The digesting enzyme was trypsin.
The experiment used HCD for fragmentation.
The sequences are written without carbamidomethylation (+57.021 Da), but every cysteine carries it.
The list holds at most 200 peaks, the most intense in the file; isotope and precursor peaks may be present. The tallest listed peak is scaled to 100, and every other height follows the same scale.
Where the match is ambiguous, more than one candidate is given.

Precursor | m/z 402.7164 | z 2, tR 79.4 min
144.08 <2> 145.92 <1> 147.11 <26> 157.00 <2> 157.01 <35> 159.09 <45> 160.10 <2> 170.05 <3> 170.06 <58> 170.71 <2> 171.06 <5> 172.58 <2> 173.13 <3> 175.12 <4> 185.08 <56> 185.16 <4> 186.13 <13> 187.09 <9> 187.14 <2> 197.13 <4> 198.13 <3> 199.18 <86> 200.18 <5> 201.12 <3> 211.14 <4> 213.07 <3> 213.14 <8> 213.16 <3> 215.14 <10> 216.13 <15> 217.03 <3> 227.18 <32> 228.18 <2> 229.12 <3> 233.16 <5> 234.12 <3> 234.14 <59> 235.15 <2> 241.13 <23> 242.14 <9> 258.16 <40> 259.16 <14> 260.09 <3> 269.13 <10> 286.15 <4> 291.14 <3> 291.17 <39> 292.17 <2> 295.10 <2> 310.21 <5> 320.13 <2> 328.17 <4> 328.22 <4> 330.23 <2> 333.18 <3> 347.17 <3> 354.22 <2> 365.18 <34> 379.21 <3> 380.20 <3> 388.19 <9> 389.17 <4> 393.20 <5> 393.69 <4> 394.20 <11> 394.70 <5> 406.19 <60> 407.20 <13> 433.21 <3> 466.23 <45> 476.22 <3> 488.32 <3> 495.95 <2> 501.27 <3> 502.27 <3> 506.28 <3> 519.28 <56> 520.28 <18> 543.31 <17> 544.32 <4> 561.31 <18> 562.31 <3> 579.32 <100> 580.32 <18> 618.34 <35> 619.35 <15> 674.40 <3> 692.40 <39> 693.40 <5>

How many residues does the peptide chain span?
7 amino acid residues.

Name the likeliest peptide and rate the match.
* WVLN(deam)GSK (very strong, 99%)

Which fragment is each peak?
147.11 (y1 +K), 234.14 (y2 +S), 291.17 (y3 +G), 406.19 (y4 +N(deam)), 519.28 (y5 +L), 618.34 (y6 +V), 286.15 (b2 +WV), 216.13 (y2-18), 388.19 (y4-18), 389.17 (y4-17), 501.27 (y5-18), 258.16 (a2), 394.20 (parent-17^2), 260.09 (N(deam)GS internal), 159.09 (W immonium), 160.10 (W immonium isotope), 235.15 (y2 isotope), 292.17 (y3 isotope), 394.70 (parent-17^2 isotope), 407.20 (y4 isotope), 520.28 (y5 isotope), 619.35 (y6 isotope)

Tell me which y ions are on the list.
y1, y2, y3, y4, y5 and y6.

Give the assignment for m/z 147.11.
Peak at m/z 147.11, assigned y1: the last residue (K), charge 1+.